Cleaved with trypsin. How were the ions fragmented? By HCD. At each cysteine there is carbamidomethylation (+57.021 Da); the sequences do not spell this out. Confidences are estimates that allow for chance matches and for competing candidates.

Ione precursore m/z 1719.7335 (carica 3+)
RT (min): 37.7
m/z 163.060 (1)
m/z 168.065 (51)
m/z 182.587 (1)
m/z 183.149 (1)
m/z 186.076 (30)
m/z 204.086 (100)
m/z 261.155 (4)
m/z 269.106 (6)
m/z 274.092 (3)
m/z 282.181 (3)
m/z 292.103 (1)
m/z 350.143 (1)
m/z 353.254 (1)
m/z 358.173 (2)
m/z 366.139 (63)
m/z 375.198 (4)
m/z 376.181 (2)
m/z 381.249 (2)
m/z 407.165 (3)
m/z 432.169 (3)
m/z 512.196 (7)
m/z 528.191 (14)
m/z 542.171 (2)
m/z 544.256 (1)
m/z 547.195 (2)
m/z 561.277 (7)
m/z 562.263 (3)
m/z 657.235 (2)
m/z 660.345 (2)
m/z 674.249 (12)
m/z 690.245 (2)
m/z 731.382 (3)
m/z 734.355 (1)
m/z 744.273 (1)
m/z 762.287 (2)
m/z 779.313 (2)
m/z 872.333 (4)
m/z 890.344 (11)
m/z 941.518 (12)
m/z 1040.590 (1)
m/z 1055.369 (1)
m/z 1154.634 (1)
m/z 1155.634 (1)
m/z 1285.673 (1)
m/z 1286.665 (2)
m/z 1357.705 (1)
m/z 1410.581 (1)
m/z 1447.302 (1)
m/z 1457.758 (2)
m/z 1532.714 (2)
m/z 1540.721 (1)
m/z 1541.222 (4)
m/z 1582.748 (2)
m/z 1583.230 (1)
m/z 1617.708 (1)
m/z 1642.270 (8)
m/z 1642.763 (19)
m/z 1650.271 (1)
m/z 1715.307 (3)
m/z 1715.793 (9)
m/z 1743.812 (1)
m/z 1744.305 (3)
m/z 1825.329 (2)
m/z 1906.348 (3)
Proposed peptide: MHYDQSQPPYYNVTAMNVPIAVWNGGK, glycosylated (about 2077 Da of glycan, composition uncertain), 90%
Measured neutral mass: 5156.179 Da
Ions assigned: {"ox HexNAc-2H2O": 168.07, "ox HexNAc-H2O": 186.08, "ox HexNAc": 204.09, "y3": 261.16, "b2": 269.11, "int PIA": 282.18, "y4-NH3": 358.17, "ox HexHexNAc": 366.14, "y4": 375.20, "int VPIA": 381.25, "b3": 432.17, "ox HexHexNAcFuc": 512.20, "ox Hex2HexNAc": 528.19, "y5-NH3": 544.26, "b4": 547.20, "y5": 561.28, "y6": 660.35, "y7": 731.38, "int PPYYNV": 734.36, "b6-H2O": 744.27, "b6": 762.29, "b7-H2O": 872.33, "b7": 890.34, "y9": 941.52, "y10": 1040.59, "y11": 1154.63, "y11 isotope": 1155.63, "y12": 1285.67, "b11": 1410.58, "y14": 1457.76, "Y0++": 1540.72, "Y0++ isotope": 1541.22, "Y1++": 1642.27, "Y1++ isotope": 1642.76, "Y2++": 1743.81, "Y2++ isotope": 1744.31}